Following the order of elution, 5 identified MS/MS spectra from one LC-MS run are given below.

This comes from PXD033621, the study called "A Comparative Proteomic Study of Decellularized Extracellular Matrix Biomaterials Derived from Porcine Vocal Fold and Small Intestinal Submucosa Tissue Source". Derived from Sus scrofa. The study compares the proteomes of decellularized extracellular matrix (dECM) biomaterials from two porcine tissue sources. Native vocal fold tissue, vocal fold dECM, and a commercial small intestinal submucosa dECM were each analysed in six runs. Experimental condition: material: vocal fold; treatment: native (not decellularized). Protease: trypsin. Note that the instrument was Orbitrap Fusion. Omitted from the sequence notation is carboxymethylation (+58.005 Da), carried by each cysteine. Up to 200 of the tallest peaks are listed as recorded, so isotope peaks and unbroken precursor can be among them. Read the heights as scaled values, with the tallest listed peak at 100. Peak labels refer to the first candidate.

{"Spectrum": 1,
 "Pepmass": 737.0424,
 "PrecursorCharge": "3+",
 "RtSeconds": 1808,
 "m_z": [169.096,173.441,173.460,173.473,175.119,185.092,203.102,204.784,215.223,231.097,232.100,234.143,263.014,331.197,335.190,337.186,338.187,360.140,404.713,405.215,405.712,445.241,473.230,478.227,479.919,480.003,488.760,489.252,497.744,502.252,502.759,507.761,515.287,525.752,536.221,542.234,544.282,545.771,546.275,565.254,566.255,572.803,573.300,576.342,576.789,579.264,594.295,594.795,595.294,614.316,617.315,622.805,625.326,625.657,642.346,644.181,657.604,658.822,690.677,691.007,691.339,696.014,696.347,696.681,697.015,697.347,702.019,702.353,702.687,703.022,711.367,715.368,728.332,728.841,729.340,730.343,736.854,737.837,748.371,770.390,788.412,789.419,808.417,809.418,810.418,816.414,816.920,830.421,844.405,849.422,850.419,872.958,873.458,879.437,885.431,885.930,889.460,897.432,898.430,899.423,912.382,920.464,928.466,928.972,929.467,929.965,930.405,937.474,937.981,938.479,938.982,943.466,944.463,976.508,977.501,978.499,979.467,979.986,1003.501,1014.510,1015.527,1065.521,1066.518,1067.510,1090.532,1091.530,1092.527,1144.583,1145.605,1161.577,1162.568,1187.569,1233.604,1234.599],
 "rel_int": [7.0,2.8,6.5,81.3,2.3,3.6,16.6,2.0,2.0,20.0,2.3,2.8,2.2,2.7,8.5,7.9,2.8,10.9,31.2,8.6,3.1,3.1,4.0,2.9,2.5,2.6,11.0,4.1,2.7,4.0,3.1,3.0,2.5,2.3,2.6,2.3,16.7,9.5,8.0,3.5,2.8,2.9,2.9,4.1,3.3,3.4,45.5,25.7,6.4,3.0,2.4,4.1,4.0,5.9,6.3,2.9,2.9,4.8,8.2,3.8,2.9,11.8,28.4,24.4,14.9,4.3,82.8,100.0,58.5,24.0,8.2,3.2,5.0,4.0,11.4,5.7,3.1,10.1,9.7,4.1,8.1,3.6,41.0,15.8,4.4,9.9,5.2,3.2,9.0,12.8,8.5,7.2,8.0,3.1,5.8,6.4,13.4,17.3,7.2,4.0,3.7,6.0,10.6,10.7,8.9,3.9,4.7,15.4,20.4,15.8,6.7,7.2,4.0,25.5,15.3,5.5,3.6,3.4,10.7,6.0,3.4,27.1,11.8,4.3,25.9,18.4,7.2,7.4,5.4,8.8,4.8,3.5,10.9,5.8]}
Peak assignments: 185.09 -> b3-H2O(2+), 234.14 -> y2, 331.20 -> y3, 337.19 -> int. PAPA, 338.19 -> int. PAPA isotope, 404.71 -> y8(2+), 405.22 -> y8(2+) isotope, 405.71 -> y8(2+) 2nd isotope, 478.23 -> int. PPPGE, 488.76 -> y10(2+), 497.74 -> b9(2+), 572.80 -> y12(2+), 573.30 -> y12(2+) isotope, 614.32 -> y6, 711.37 -> y7, 729.34 -> b6, 730.34 -> b6 isotope, 808.42 -> y8, 809.42 -> y8 isotope, 810.42 -> y8 2nd isotope, 897.43 -> b8, 898.43 -> b8 isotope, 976.51 -> y10, 979.99 -> b20-NH3(2+), 1065.52 -> b10, 1066.52 -> b10 isotope, 1233.60 -> b12, 1234.60 -> b12 isotope
Top hit: KEENEVPAPAPAPAPPPGEPSK
Chance of being right: 0.90
Alternatives: none

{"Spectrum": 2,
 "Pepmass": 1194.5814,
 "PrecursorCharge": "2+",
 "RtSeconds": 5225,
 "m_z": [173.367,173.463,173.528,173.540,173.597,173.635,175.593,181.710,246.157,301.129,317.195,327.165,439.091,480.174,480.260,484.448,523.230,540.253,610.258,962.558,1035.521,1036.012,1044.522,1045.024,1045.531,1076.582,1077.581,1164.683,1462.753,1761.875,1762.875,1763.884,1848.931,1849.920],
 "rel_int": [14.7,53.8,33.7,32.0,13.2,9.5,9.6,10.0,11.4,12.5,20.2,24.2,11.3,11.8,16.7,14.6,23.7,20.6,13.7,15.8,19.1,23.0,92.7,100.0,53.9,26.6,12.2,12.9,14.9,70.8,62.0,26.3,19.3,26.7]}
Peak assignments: 246.16 -> y2, 301.13 -> b2, 317.20 -> y3, 327.17 -> int. PAAS, 523.23 -> b5-NH3, 540.25 -> b5, 610.26 -> b6-NH3, 962.56 -> y9, 1035.52 -> y21-H2O(2+), 1044.52 -> y21(2+), 1045.02 -> y21(2+) isotope, 1045.53 -> y21(2+) 2nd isotope, 1076.58 -> y10, 1077.58 -> y10 isotope, 1462.75 -> y14, 1761.88 -> y17, 1762.88 -> y17 isotope, 1763.88 -> y17 2nd isotope, 1848.93 -> y18, 1849.92 -> y18 isotope
Top hit: WNPAASPSDTGEVNFQSGIIAAR
Chance of being right: 0.90
Alternatives: none

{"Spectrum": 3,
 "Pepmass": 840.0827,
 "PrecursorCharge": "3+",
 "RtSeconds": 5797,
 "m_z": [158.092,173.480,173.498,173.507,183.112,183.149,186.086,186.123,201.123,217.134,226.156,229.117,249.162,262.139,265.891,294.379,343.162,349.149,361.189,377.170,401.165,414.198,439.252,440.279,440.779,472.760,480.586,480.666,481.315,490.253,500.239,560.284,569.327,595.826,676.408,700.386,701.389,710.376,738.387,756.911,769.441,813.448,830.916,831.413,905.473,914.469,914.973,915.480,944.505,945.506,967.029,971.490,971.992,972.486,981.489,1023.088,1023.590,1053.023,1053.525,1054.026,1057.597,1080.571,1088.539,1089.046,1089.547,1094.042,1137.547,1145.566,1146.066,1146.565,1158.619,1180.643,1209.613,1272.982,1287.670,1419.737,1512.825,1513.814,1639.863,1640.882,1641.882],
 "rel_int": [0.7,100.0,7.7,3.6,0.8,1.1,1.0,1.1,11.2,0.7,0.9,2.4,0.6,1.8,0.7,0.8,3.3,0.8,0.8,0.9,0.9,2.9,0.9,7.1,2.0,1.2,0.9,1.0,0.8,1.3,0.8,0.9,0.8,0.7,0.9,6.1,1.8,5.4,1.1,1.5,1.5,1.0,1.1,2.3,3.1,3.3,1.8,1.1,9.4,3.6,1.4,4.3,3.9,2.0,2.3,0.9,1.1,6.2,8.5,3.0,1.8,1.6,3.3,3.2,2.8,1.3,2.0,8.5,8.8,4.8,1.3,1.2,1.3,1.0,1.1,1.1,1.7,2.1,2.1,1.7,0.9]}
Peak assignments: 201.12 -> a2, 229.12 -> b2, 262.14 -> y2, 343.16 -> b3, 349.15 -> int. NAY, 377.17 -> y3, 414.20 -> b4, 439.25 -> int. PIID, 472.76 -> y8(2+), 490.25 -> y4, 569.33 -> int. PKETL, 700.39 -> y6, 701.39 -> y6 isotope, 756.91 -> y13(2+), 905.47 -> y16-H2O(2+), 914.47 -> y16(2+), 914.97 -> y16(2+) isotope, 915.48 -> y16(2+) 2nd isotope, 944.51 -> y8, 945.51 -> y8 isotope, 971.49 -> y17(2+), 971.99 -> y17(2+) isotope, 972.49 -> y17(2+) 2nd isotope, 1053.02 -> y18(2+), 1053.53 -> y18(2+) isotope, 1054.03 -> y18(2+) 2nd isotope, 1057.60 -> y9, 1088.54 -> y19(2+), 1089.05 -> y19(2+) isotope, 1089.55 -> y19(2+) 2nd isotope, 1145.57 -> y20(2+), 1146.07 -> y20(2+) isotope, 1146.57 -> y20(2+) 2nd isotope, 1287.67 -> y11, 1512.83 -> y13
Top hit: DINAYNGEEPKETLPFPIIDDK
Chance of being right: 0.99
Alternatives: none

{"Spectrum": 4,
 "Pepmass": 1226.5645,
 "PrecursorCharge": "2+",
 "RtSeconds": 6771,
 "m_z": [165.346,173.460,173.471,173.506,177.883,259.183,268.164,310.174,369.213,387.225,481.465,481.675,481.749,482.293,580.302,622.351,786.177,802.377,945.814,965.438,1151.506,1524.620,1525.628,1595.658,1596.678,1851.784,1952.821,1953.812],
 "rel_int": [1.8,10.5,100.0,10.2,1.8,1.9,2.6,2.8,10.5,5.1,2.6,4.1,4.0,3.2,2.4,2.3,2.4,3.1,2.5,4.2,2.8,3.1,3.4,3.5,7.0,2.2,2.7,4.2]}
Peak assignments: 268.16 -> b3-H2O, 310.17 -> y2, 369.21 -> b4-H2O, 387.23 -> b4, 482.29 -> b5-H2O, 802.38 -> y6, 965.44 -> y7, 1151.51 -> y9, 1524.62 -> y12, 1525.63 -> y12 isotope, 1595.66 -> y13, 1851.78 -> y16, 1952.82 -> y17, 1953.81 -> y17 isotope
Top hit: ATLTITGAQAEDEADYFCALYK
Chance of being right: 0.90
Alternatives: none

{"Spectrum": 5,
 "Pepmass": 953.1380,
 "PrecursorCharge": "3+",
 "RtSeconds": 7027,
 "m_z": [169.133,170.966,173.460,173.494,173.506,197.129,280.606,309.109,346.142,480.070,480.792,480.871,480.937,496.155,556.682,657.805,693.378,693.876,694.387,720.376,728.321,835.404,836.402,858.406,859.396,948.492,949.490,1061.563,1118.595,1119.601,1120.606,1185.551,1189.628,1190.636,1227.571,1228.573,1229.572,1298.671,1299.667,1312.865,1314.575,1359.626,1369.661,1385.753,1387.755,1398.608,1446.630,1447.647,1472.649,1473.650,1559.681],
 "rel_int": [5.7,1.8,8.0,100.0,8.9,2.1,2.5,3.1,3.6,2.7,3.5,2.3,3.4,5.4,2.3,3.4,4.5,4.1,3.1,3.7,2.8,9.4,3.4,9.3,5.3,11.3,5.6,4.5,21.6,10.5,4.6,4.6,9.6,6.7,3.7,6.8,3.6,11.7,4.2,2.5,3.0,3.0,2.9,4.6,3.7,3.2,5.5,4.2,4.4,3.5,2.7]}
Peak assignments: 693.38 -> y13(2+), 693.88 -> y13(2+) isotope, 720.38 -> y6, 835.40 -> y7, 836.40 -> y7 isotope, 858.41 -> b8, 948.49 -> y8, 949.49 -> y8 isotope, 1061.56 -> y9, 1118.60 -> y10, 1119.60 -> y10 isotope, 1120.61 -> y10 2nd isotope, 1185.55 -> b11, 1189.63 -> y11, 1190.64 -> y11 isotope, 1314.58 -> b12, 1369.66 -> y26-H2O(2+), 1385.75 -> y13, 1472.65 -> b14, 1473.65 -> b14 isotope
Top hit: TPLASWSDPTEETGPVAGILDTETLEK
Chance of being right: 0.90
Alternatives: none